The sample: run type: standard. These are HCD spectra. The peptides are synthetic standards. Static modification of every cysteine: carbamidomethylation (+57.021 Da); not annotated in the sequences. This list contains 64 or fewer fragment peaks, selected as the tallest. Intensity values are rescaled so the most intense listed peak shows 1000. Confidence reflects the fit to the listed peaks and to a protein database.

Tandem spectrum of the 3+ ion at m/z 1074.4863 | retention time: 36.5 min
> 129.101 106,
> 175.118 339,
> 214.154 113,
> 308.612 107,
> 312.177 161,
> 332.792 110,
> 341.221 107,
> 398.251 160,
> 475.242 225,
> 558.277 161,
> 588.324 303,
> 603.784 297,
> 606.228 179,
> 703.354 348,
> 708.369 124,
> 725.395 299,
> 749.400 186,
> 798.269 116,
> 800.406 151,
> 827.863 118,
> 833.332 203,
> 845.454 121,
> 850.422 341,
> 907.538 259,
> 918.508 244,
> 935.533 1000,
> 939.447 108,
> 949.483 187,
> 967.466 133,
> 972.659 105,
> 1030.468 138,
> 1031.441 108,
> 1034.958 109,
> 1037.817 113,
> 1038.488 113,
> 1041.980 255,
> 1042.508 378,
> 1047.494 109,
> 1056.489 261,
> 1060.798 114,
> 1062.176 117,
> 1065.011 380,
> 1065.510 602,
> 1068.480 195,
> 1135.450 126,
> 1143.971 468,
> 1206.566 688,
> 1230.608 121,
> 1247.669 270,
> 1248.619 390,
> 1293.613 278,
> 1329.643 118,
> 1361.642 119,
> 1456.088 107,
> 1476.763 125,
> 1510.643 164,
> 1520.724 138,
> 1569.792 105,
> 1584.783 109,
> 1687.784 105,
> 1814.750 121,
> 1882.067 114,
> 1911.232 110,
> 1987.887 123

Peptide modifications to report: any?
No, there is none to report.

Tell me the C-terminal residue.
R = arginine.

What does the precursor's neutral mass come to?
Subtract 1.00728 from the m/z and multiply the result by 3: 3220.437 Da.

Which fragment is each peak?
y1 at 175.118, a2 at 214.154, y2 at 312.177, b3 at 398.251, y3 at 475.242, y4 at 588.324, y9²⁺ at 603.784, y5 at 703.354, b6-NH3 at 708.369, b6 at 725.395, y14²⁺ at 827.863, y6 at 850.422, a8 at 907.538, b8-NH3 at 918.508, b8 at 935.533, y7 at 949.483, precursor-H2O³⁺ at 1068.480, y19-NH3²⁺ at 1135.450, y19²⁺ at 1143.971, y9 at 1206.566, b11 at 1247.669, y10 at 1293.613, y12 at 1510.643, y15 at 1814.750

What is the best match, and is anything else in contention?
QLRPTEPLPSQCCGSGCSPCVFDLYHR
Estimated probability: 0.99

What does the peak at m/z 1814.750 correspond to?
At m/z 1814.750: y15, corresponding to the last 15 residues (CGSGCSPCVFDLYHR), charge 1+.

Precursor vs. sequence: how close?
With a calculated m/z of 1074.4843, the error comes to +1.9 ppm.